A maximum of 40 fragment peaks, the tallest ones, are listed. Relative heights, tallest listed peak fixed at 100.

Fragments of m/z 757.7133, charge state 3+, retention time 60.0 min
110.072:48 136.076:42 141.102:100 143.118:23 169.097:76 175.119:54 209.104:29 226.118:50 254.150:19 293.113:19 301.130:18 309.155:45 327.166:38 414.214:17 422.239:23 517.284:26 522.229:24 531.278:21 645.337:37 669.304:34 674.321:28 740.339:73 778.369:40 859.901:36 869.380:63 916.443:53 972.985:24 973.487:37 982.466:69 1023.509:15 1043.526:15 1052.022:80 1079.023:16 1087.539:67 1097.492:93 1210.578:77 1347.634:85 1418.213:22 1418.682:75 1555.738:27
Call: PAGTILYHAHLDIEAFTMDR
Probability correct: 99%
Competing matches: none found
Elemental formula: C102H155N27O30S
Mass error: +1.2 ppm
Cleavages seen: 17 of 19
Residues whose order the peaks leave open: T17-D19
Annotated peaks:
- y1, 175.12
- y4, 522.23
- y5, 669.30
- y6, 740.34
- y7, 869.38
- y8, 982.47
- y9, 1097.49
- y10, 1210.58
- y11, 1347.63
- y11++, 674.32
- y12, 1418.68
- y13, 1555.74
- y13++, 778.37
- y14++, 859.90
- y15++, 916.44
- y16++, 972.99
- y17++, 1023.51
- y18++, 1052.02
- y19++, 1087.54
- b2, 169.10
- b3, 226.12
- b4, 327.17
- b10++, 531.28
- b12++, 645.34
- y19-NH3++, 1079.02
- b4-H2O, 309.16
- b5-H2O, 422.24
- a2, 141.10
- HA internal, 209.10
- YH internal, 301.13
- LYH internal, 414.21
- immonium H, 110.07
- immonium Y, 136.08
- y16++ iso1, 973.49

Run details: Species sampled: Homo sapiens. Fragmentation mode: HCD.